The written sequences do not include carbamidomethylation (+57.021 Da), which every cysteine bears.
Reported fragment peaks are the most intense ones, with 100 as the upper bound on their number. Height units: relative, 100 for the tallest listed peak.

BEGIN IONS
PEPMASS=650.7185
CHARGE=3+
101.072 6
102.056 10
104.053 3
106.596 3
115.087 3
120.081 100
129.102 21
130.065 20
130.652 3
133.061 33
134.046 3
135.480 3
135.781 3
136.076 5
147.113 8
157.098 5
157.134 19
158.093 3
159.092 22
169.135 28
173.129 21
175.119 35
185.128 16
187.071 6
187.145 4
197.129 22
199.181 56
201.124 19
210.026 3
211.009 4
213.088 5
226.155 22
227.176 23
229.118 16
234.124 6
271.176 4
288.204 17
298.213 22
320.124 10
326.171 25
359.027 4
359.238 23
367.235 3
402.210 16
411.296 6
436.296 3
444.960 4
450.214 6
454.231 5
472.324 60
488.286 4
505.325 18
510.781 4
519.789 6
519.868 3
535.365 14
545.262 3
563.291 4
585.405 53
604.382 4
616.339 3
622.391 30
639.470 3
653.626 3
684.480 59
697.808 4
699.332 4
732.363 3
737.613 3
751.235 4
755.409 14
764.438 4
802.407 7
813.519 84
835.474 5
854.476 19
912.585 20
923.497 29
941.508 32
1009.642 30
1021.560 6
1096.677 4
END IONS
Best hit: DGFPKPIVSPVEVLLALR 99%
Molecular formula: C92H152N22O24 | Theoretical neutral mass: 1949.1350 Da | Precursor mass error: -0.7 ppm | Matched intensity: 76% | Bond coverage: 12 of 17 | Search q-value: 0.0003 | From protein: Diphthamide synthesis protein (Tb11.02.0230, Q386P7) | Position in protein: 531-548 | Protein's organism: Trypanosoma brucei | Order not fixed by the main ion series: D1-F3, P4-I7
Peak annotations:
m/z 175.119: y1
m/z 288.204: y2
m/z 359.238: y3
m/z 472.324: y4
m/z 585.405: y5
m/z 684.480: y6
m/z 813.519: y7
m/z 912.585: y8
m/z 1009.642: y9
m/z 505.325: y9++
m/z 1096.677: y10
m/z 320.124: b3
m/z 755.409: b7
m/z 854.476: b8
m/z 941.508: b9
m/z 519.789: b10++
m/z 158.093: y1-NH3
m/z 271.176: y2-NH3
m/z 923.497: b9-H2O
m/z 510.781: b10-H2O++
m/z 157.134: int. LA-CO
m/z 169.135: int. PV-CO
m/z 185.128: int. LA
m/z 197.129: int. PV
m/z 199.181: int. LL-CO
m/z 201.124: int. VE-CO
m/z 226.155: int. PK
m/z 227.176: int. LL
m/z 229.118: int. VE
m/z 298.213: int. LLA
m/z 326.171: int. PVE
m/z 411.296: int. LLAL
m/z 535.365: int. PKPIV
m/z 622.391: int. PKPIVS
m/z 102.056: Imm-E
m/z 120.081: Imm-F

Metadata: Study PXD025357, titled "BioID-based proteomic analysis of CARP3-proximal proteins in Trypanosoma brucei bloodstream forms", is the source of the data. Sample: Trypanosoma brucei. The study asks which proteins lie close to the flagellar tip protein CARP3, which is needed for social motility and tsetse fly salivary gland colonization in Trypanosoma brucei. Sample conditions: material: cells; time: bloodstream form. Protease for the digest: trypsin. Acquired on Q Exactive. Charge deconvolution was applied to those fragments whose charge was readable.